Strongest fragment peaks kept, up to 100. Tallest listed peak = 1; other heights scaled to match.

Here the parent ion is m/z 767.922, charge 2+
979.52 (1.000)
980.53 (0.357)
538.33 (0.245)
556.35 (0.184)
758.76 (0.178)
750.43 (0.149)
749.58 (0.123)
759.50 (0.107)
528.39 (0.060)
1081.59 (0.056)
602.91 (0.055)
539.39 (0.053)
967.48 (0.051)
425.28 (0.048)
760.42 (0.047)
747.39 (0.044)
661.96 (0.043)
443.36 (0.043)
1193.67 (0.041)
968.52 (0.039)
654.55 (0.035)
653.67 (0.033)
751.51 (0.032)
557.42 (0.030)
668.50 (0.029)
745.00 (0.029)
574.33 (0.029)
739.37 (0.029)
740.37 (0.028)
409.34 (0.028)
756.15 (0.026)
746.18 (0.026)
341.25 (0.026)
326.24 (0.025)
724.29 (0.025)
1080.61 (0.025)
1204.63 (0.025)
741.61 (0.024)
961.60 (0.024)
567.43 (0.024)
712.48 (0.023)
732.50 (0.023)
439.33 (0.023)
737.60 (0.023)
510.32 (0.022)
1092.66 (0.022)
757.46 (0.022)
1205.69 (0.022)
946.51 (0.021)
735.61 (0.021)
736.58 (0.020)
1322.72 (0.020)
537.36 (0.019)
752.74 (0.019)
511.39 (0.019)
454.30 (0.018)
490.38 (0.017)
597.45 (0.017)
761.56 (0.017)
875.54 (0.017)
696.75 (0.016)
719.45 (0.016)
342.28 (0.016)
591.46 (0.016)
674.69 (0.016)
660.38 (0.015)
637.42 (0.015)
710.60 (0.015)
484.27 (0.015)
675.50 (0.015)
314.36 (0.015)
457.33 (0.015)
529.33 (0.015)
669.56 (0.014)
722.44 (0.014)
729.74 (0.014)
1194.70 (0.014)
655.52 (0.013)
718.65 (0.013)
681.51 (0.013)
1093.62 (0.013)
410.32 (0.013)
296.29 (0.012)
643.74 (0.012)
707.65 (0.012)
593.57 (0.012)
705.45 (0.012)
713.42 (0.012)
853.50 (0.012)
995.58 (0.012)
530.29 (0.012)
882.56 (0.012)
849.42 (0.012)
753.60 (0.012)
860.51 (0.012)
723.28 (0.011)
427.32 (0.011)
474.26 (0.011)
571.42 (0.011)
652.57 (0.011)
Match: VLETIPGIDIYSSK
Certainty: 0.99
Mods: none
Molecular formula: C70H115N15O23
Monoisotopic mass: 1533.8290 Da
Matched intensity: 54%
Source protein: Multidrug resistance protein 1 (CGI_10017999, K1QDF1)
Residues: 1030-1043
Protein's organism: Magallana gigas
Measured neutral mass: 1533.829 Da
Labelled peaks: 425.28 (b(4)-H2O+) | 443.36 (b(4)+) | 528.39 (a(5)+) | 538.33 (b(5)-H2O+) | 539.39 (b(5)-H2O+ M+1) | 556.35 (b(5)+) | 557.42 (b(5)+ M+1) | 661.96 (y(12)++) | 712.48 (y(6)+) | 713.42 (y(6)+ M+1) | 758.76 (parent-H2O++) | 961.60 (y(9)-H2O+) | 979.52 (y(9)+) | 980.53 (y(9)+ M+1) | 1092.66 (y(10)+) | 1093.62 (y(10)+ M+1) | 1193.67 (y(11)+) | 1194.70 (y(11)+ M+1)

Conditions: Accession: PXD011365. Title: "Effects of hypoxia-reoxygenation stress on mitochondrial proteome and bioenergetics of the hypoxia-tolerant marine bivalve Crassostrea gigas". Sample: Magallana gigas. Sample conditions: material: gill mitochondria; extract: phosphoprotein-enriched mitochondrial proteins. Proteolytic enzyme: trypsin. MS2 resolution: low (0.5 m/z tolerance).